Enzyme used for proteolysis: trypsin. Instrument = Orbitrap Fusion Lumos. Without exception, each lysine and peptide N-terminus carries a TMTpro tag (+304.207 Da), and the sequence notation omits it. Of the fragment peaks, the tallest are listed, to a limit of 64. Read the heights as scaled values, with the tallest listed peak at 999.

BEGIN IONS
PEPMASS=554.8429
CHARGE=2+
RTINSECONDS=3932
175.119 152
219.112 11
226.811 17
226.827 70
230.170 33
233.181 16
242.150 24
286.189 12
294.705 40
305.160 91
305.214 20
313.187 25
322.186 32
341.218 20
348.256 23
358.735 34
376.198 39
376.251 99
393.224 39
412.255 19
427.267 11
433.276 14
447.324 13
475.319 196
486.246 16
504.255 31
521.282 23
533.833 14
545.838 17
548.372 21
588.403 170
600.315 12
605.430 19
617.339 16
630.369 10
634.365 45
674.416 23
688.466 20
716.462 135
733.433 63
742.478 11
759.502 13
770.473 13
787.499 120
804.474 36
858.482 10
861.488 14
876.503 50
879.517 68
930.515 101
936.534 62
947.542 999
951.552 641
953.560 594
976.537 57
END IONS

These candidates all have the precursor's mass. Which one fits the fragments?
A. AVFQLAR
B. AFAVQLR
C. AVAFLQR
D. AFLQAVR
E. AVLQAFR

Choose E, AVLQAFR.

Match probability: 99%
Peak labels: y1 at 175.12, y2-NH3 at 305.16, whole tag at 305.21, internal LQA at 313.19, y2 at 322.19, internal VLQ at 341.22, a1 at 348.26, y3-NH3 at 376.20, b1 at 376.25, y3 at 393.22, internal VLQA at 412.26, a2 at 447.32, b2 at 475.32, y4-NH3 at 504.26, y4 at 521.28, precursor-H2O 2+ at 545.84, b3 at 588.40, y5-NH3 at 617.34, y5 at 634.37, a4 at 688.47, b4 at 716.46, y6 at 733.43, a5 at 759.50, b5-NH3 at 770.47, b5 at 787.50